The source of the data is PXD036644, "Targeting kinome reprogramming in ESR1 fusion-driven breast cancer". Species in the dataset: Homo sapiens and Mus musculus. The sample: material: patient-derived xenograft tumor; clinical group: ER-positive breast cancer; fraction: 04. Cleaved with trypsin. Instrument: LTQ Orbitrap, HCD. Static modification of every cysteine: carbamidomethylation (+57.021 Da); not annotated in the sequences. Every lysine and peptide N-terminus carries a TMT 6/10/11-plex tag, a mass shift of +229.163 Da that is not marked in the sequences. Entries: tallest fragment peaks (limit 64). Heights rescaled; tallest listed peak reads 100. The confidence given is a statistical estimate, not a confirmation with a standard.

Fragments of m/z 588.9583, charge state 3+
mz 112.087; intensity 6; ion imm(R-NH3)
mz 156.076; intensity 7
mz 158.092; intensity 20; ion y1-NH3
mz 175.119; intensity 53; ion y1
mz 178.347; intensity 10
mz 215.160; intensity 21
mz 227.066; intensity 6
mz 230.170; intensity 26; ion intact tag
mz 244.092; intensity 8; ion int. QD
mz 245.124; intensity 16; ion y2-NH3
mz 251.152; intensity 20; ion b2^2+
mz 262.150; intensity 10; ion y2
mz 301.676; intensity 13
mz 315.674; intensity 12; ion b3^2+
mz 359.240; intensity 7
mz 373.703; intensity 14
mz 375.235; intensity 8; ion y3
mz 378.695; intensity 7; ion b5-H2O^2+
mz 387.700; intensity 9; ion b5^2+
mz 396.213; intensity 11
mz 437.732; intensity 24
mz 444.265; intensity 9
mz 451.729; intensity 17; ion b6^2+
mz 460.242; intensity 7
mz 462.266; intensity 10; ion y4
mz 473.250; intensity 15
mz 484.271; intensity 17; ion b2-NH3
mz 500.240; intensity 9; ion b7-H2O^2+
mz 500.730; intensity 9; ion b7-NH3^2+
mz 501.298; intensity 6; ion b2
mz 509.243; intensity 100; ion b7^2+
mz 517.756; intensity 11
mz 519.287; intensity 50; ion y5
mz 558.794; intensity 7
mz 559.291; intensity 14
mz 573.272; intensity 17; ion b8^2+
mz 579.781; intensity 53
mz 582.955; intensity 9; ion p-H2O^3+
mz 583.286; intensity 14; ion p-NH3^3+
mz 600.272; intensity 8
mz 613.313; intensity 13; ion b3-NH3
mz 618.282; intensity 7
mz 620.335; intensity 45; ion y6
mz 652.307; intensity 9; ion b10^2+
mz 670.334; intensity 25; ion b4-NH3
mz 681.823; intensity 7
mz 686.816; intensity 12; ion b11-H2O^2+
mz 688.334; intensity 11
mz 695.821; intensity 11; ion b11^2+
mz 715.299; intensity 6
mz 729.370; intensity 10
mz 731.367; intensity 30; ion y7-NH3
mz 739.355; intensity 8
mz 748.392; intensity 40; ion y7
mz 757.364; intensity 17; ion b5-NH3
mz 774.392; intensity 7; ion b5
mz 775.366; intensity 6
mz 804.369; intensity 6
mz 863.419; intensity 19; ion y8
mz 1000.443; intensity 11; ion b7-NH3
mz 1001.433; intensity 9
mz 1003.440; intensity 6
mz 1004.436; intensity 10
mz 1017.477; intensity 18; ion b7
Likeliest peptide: RDEGSQDQTGSLSR
Match probability: 99%
Other possibilities: nothing close
Mods: only the fixed ones
Calculated monoisotopic mass: 1763.8601 Da
Mass error: -4.0 ppm
Explained intensity: 69%
Cleavages seen: 11 of 13
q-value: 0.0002
Protein's organism: Homo sapiens
Order taken from the database: R1-D2, G4-S5